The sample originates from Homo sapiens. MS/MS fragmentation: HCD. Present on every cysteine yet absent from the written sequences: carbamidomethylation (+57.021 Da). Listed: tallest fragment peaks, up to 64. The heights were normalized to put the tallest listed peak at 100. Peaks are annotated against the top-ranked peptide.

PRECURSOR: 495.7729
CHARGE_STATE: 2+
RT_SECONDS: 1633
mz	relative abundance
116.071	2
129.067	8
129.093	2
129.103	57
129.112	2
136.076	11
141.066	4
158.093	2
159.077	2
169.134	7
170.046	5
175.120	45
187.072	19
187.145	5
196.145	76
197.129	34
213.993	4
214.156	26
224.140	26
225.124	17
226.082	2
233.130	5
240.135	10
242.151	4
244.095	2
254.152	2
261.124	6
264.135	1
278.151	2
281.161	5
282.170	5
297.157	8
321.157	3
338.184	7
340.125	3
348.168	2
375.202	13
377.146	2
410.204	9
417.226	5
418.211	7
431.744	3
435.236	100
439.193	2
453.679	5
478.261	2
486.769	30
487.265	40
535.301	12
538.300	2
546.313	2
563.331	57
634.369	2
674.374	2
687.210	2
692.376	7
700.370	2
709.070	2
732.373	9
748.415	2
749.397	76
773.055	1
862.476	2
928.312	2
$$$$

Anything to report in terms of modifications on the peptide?
No, none to report.

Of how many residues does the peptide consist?
8 residues long.

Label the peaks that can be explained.
y1+ 175.120, y2+ 338.184, y3+ 435.236, y4+ 563.331, y4++ 282.170, y5+ 692.376, y6+ 749.397, y6++ 375.202, y7+ 862.476, y7++ 431.744, b2+ 242.151, y1-NH3+ 158.093, y2-NH3+ 321.157, y3-H2O+ 417.226, y3-NH3+ 418.211, y6-NH3+ 732.373, b2-H2O+ 224.140, b2-NH3+ 225.124, b3-H2O+ 281.161, b4-H2O+ 410.204, b5-H2O+ 538.300, a2+ 214.156, precursor-H2O++ 486.769, precursor-NH3++ 487.265, int GE-CO 159.077, int GE 187.072, int PY-CO 233.130, int PY 261.124, imm. Y 136.076

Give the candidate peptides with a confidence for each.
1) QLGEKPYR | firm, 99%

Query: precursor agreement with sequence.
The m/z calculates to 495.7720, so the error is +1.8 ppm.

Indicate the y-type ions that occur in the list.
y1, y2, y3, y4, y5, y6 and y7.

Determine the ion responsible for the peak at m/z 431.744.
The peak at m/z 431.744 belongs to y7++, i.e. the last 7 residues (LGEKPYR), charge 2+.